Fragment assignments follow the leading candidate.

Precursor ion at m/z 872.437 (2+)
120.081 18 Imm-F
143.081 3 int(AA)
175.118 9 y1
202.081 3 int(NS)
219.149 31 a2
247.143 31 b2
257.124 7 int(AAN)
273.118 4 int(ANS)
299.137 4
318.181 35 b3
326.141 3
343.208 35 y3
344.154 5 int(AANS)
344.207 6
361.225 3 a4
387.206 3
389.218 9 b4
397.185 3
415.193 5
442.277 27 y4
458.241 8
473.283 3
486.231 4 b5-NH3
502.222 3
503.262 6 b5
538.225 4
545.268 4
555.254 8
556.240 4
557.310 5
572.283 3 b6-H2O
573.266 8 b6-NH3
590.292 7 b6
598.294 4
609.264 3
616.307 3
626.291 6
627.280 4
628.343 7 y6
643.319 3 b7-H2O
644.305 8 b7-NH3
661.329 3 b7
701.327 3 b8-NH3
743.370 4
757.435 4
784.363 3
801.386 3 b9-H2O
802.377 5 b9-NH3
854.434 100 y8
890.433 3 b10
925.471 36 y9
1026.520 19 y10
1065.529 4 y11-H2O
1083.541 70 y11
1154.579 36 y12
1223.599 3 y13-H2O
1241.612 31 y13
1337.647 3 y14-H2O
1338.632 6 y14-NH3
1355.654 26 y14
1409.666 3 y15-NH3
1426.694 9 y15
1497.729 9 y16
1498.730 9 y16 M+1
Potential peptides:
1. FVAANSAGTAPEADVPAR 99%
Modifications: none
Formula: C75H118N22O26
Intensity explained: 87%
Bonds covered: 13 of 17
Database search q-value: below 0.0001
Residues the ladder does not order: F1-V2, P11-E12, A13-D14, P16-A17

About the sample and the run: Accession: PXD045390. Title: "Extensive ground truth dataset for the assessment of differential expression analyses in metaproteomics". Digest: trypsin. Mass spectrometer Orbitrap Exploris 480, fragmentation HCD.